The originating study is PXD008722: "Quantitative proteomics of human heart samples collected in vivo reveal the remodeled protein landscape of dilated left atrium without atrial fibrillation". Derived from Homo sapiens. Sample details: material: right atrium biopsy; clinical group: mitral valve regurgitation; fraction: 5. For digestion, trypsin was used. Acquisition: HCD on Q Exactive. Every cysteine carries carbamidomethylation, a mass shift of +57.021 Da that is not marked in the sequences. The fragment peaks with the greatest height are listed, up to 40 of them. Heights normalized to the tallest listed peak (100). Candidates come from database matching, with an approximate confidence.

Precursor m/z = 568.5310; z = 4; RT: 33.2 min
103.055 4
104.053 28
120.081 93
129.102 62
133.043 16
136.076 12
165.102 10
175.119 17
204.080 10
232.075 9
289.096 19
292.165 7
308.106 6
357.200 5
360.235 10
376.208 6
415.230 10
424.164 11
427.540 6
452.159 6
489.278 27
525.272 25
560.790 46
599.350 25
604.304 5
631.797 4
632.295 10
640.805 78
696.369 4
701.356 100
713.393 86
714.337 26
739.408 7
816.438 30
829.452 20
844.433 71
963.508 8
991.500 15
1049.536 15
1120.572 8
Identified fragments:
701.356 y6
120.081 imm. F
713.393 b6
640.805 y11^2
844.433 b7
560.790 y10^2
816.438 a7
104.053 imm. M
489.278 y4
714.337 y12^2
599.350 b5
525.272 y9^2
829.452 y7
289.096 internal CAG
175.119 y1
133.043 imm. C(cam)
1049.536 y9
991.500 b8
136.076 imm. Y
632.295 y11-NH3^2
204.080 internal CA-CO
415.230 y7^2
360.235 y3
232.075 internal CA
963.508 a8
1120.572 y10
292.165 internal YK
308.106 internal FC
427.540 y11^3
452.159 internal CAGY
357.200 b6^2
604.304 y5
696.369 b6-NH3
Putative peptide: IRITDNMFCAGYKPDEGKR (0.99)
Mods: only the fixed ones; Theoretical neutral mass: 2270.0936 Da; Mass error: +0.6 ppm; Bond coverage: 12 of 18; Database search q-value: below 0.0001; Precursor neutral mass: 2270.095 Da; Residues whose order the peaks leave open: I1-D5, G11-Y12, G17-K18